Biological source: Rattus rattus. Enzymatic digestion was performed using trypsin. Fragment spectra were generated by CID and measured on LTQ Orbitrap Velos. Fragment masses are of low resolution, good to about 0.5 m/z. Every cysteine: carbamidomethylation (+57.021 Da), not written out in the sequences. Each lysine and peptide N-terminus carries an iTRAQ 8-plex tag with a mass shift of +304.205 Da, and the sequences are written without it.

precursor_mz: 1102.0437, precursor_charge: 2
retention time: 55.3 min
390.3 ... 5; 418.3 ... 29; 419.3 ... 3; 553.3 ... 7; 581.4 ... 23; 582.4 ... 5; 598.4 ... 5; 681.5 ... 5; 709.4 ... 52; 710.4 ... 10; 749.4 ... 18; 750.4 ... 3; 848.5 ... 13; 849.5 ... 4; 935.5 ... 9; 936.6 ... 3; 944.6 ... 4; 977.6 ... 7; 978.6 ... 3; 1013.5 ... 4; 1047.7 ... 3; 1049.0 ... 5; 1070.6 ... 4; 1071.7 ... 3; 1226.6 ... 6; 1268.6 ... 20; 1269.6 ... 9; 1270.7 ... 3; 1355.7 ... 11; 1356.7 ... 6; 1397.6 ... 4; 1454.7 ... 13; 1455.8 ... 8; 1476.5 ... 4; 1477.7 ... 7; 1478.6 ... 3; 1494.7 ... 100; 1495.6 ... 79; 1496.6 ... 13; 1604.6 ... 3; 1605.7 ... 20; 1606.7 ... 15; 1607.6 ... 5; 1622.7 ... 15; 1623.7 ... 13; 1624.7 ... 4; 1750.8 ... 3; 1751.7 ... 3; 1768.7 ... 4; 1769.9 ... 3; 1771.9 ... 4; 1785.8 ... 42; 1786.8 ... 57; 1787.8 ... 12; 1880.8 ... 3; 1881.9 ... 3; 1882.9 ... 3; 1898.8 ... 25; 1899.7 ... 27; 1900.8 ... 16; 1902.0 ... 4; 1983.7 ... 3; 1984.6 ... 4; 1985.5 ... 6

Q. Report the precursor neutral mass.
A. 2202.073 Da, calculated as (m/z − 1.00728) × 2.

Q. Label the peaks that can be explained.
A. y6 749.4, y7 848.5, y8 977.6, y10 1268.6, y11 1397.6, y12 1494.7, y13 1622.7, y14 1785.8, b1 418.3, b2 581.4, b3 709.4, b5 935.5, b7 1226.6, b8 1355.7, b9 1454.7, b12 1771.9, y12-NH3 1477.7, y13-H2O 1604.6, y13-NH3 1605.7, y14-NH3 1768.7, a1 390.3, a3 681.5, a6 1070.6, b1 13C 419.3, b2 13C 582.4, b3 13C 710.4, y6 13C 750.4, y7 13C 849.5, b5 13C 936.6, y8 13C 978.6, y10 13C 1269.6, b8 13C 1356.7, b9 13C 1455.8, y12-NH3 13C 1478.6, y12 13C 1495.6, y13-NH3 13C 1606.7, y13 13C 1623.7, y14-NH3 13C 1769.9, y14 13C 1786.8

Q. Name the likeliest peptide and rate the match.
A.
#1 LYQPEYQEVSTEEQR	very strong, 99%

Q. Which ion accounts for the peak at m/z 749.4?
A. m/z 749.4 = y6; the last 6 residues (STEEQR), charge 1+.